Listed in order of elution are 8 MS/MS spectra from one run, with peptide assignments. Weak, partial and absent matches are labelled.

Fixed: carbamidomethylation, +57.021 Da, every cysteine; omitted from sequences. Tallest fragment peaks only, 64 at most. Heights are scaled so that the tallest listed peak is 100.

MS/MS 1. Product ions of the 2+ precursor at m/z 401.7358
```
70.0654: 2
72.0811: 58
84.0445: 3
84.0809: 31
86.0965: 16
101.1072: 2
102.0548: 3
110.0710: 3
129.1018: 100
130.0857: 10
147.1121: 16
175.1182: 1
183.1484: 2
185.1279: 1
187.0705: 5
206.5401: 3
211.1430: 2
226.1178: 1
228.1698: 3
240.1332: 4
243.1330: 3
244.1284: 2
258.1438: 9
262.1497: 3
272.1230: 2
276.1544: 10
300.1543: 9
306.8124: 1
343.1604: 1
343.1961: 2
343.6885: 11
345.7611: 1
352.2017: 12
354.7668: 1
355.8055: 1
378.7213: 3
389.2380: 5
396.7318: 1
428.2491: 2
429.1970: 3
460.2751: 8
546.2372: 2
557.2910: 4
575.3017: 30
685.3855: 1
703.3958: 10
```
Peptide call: VKDALEK (confident)
Chemical formula: C35H63N9O12 | Cleavages seen: 6 of 6 | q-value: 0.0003 | Precursor neutral mass: 801.457 Da | Residues whose order the peaks leave open: none
What each peak is:
147.1121 y1
276.1544 y2
389.2380 y3
460.2751 y4
575.3017 y5
703.3958 y6
352.2017 y6^2
228.1698 b2
343.1961 b3
129.1018 y1-18
130.0857 y1-17
258.1438 y2-18
557.2910 y5-18
685.3855 y6-18
343.6885 y6-17^2
211.1430 b2-17
185.1279 int(AL)
187.0705 int(DA)
243.1330 int(LE)
244.1284 int(KD)
300.1543 int(DAL)
428.2491 int(KDAL)
429.1970 int(DALE)
72.0811 imm(V)
84.0445 imm(E-18)
84.0809 imm(K-17)
86.0965 imm(L/I)
101.1072 imm(K)
102.0548 imm(E)

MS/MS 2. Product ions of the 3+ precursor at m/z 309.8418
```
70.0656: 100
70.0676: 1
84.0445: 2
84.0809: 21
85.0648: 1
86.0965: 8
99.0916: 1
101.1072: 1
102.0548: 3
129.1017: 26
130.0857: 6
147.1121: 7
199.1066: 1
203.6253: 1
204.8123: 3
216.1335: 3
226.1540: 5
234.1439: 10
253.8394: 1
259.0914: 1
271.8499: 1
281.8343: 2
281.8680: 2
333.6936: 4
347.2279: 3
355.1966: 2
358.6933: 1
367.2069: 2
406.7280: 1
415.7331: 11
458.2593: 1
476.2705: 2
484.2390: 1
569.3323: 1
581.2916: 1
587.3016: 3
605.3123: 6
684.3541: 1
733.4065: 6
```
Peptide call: KSLEEPPK (confident)
Chemical formula: C41H70N10O14 | Cleavages seen: 5 of 7 | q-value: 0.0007 | Source protein: Titin (Ttn, A2ASS6) | Precursor neutral mass: 926.504 Da | Residues whose order the peaks leave open: K1-S2, L3-E4
What each peak is:
147.1121 y1
216.1335 b2
458.2593 b4
587.3016 b5
684.3541 b6
129.1017 y1-18
130.0857 y1-17
226.1540 y2-18
581.2916 y5-18
199.1066 b2-17
101.1072 a1
259.0914 int(EE)
70.0656 imm(P)
84.0445 imm(E-18)
84.0809 imm(K-17)
86.0965 imm(L/I)
102.0548 imm(E)

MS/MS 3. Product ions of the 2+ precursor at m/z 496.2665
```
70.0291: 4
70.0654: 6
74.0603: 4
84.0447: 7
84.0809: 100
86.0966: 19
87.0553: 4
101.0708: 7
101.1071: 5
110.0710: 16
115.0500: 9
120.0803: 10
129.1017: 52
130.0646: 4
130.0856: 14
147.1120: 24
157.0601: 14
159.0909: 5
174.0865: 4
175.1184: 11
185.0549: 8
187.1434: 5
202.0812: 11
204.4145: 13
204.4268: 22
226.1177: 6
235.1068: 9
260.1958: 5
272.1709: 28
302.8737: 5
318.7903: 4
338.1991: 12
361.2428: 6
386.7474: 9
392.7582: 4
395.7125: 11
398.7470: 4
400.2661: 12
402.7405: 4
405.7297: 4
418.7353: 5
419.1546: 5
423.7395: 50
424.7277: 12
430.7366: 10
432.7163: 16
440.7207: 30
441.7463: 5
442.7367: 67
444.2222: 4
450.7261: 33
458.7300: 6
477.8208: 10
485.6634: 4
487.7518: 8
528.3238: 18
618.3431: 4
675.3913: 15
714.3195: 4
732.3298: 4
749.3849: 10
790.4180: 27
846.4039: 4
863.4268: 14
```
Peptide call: KNMEQTIK (probable)
Chemical formula: C41H74N12O14S | Cleavages seen: 6 of 7 | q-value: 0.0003 | Precursor neutral mass: 990.518 Da | Residues whose order the peaks leave open: E4-Q5
What each peak is:
147.1120 y1
260.1958 y2
361.2428 y3
618.3431 y5
749.3849 y6
863.4268 y7
732.3298 b6
129.1017 y1-18
130.0856 y1-17
846.4039 y7-17
226.1177 b2-17
714.3195 b6-18
101.1071 a1
487.7518 precursor-17^2
74.0603 imm(T)
84.0447 imm(E-18)
84.0809 imm(K-17)
86.0966 imm(L/I)
87.0553 imm(N)
101.0708 imm(Q)

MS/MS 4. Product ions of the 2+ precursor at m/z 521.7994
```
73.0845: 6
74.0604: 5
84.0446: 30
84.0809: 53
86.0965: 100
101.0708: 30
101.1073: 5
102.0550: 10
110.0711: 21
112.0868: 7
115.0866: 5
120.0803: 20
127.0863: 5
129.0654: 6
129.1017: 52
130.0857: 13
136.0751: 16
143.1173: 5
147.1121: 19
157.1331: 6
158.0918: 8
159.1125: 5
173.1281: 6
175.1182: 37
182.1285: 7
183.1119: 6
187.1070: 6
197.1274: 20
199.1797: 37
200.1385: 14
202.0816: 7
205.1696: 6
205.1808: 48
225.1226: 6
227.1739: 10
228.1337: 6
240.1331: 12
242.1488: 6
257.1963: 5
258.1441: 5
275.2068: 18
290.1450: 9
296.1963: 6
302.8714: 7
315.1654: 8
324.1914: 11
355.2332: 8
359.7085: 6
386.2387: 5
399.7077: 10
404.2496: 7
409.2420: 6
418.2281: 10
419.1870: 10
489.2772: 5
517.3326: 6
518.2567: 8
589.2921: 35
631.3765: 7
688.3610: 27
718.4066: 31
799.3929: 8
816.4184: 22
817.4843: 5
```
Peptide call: LLQVAVEDR (confident)
Chemical formula: C45H79N13O15 | Cleavages seen: 7 of 8 | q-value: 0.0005 | Source protein: Dystrophin (Dmd, P11531) | Precursor neutral mass: 1041.584 Da | Residues whose order the peaks leave open: none
What each peak is:
175.1182 y1
290.1450 y2
419.1870 y3
518.2567 y4
589.2921 y5
688.3610 y6
816.4184 y7
227.1739 b2
355.2332 b3
158.0918 y1-17
799.3929 y7-17
399.7077 y7-18^2
199.1797 a2
84.0446 imm(E-18)
86.0965 imm(L/I)
101.0708 imm(Q)
102.0550 imm(E)
112.0868 imm(R-17)

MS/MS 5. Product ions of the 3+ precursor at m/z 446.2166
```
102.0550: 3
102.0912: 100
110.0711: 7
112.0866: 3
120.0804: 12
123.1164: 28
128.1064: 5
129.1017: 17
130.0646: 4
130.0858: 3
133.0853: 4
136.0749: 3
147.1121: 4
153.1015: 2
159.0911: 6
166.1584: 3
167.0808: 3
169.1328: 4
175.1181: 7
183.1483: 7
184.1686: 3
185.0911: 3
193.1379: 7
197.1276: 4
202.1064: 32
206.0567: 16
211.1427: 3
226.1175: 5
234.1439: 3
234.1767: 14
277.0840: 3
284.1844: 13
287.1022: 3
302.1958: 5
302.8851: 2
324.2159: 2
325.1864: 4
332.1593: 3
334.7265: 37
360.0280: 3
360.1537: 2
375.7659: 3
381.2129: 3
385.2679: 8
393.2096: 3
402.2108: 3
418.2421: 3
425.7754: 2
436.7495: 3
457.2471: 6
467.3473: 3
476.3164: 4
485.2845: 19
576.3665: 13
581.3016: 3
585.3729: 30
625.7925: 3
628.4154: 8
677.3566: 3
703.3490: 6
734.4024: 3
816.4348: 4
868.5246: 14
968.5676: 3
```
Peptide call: M[+15.9949]EFPLNAHFSK (probable)
Chemical formula: C61H89N15O17S | Cleavages seen: 7 of 10 | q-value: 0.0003 | Source protein: Collagen alpha-3(VI) chain (Col6a3, E9PWQ3) | Precursor neutral mass: 1335.628 Da | Residues whose order the peaks leave open: M1-E2, N6-H8
What each peak is:
147.1121 y1
234.1439 y2
381.2129 y3
703.3490 y6
816.4348 y7
457.2471 y8^2
277.0840 b2
129.1017 y1-18
130.0858 y1-17
360.1537 b3-64
102.0550 imm(E)
110.0711 imm(H)
120.0804 imm(F)

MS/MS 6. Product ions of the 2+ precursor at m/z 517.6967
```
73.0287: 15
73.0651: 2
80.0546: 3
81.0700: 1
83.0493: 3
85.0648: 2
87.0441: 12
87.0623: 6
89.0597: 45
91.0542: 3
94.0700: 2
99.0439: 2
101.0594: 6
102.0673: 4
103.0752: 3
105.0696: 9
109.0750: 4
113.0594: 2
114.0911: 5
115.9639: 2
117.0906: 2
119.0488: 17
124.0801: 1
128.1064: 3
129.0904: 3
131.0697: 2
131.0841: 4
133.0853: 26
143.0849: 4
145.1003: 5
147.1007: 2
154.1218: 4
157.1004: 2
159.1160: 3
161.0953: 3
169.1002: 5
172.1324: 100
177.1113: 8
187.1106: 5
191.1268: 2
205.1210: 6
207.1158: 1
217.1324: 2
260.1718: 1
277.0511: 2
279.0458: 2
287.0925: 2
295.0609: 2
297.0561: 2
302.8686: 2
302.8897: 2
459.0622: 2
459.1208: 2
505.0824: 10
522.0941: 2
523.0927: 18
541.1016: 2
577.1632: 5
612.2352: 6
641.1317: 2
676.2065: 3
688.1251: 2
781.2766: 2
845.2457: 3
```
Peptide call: unassigned
Precursor neutral mass: 1033.379 Da

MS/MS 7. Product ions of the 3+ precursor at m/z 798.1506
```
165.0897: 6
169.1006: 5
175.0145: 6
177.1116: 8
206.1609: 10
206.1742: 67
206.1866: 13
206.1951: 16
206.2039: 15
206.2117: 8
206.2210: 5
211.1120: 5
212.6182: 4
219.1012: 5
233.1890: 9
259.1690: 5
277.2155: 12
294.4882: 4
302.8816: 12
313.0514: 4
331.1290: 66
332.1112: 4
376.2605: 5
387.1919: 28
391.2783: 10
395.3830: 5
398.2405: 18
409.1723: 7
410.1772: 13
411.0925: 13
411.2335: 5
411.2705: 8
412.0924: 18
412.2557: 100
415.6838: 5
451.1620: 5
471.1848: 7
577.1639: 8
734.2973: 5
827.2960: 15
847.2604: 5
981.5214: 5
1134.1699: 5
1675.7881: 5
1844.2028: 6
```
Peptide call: none found
Precursor neutral mass: 2391.430 Da

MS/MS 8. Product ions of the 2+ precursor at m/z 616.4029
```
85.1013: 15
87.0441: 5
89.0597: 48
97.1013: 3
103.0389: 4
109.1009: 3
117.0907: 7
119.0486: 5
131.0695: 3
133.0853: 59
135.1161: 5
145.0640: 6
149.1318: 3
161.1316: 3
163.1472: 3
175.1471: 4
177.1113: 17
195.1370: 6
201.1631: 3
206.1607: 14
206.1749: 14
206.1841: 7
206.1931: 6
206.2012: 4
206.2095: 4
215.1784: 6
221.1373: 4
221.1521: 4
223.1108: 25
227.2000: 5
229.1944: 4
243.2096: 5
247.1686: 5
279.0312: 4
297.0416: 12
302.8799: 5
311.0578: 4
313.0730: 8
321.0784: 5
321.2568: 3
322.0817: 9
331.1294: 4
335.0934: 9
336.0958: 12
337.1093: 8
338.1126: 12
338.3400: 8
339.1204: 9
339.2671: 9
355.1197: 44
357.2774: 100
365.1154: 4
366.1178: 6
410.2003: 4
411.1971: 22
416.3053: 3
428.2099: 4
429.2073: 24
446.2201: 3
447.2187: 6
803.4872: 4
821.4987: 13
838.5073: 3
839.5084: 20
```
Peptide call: unassigned
Precursor neutral mass: 1230.791 Da

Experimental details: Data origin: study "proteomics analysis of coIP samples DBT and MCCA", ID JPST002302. The sample under study is from Mus musculus. Experimental condition: treatment: anti-DBT antibody pull-down. Digestion protease: trypsin. Spectra were recorded on Q Exactive using HCD fragmentation.